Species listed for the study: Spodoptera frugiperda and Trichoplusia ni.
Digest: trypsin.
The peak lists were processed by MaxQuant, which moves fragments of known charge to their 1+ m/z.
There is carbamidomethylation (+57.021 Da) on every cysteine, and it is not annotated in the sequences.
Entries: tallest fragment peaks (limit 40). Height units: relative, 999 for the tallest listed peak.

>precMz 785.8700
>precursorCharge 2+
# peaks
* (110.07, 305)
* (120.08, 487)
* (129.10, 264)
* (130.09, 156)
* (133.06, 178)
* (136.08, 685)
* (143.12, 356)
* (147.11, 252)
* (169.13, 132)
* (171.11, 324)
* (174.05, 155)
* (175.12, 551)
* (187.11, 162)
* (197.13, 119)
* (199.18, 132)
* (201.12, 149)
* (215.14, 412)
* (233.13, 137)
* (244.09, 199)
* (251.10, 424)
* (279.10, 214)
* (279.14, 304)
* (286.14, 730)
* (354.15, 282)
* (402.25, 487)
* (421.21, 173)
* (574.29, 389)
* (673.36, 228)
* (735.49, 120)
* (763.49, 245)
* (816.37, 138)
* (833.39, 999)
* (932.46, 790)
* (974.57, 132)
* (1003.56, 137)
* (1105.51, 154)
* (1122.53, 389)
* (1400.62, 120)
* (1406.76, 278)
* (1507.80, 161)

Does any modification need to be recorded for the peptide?
Yes, it has oxidation to kynurenine on W5.

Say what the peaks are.
175.12: y_1+
402.25: y_3+
574.29: y_5+
673.36: y_6+
833.39: y_7+
932.46: y_8+
1122.53: y_9+
1400.62: y_11+
171.11: b_2+
286.14: b_3+
816.37: y_7-NH3+
1105.51: y_9-NH3+
143.12: a_2+
251.10: internal DY-CO
279.10: internal DY
354.15: internal YW[Trp->Kynurenin]
136.08: Imm-Y

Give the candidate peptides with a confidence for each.
  VADYW[Trp->Kynurenin]VCVGDINR | good, 90%

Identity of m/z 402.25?
m/z 402.25: y_3+, the last 3 residues (INR), charge 1+.

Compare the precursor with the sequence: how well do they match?
Since the calculated m/z is 785.8696, the error works out to +0.6 ppm.

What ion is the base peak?
Ion y_7+ is the peak at m/z 833.39: the last 7 residues (CVGDINR), charge 1+.

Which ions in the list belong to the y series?
y1, y3, y5, y6, y7, y8, y9 and y11.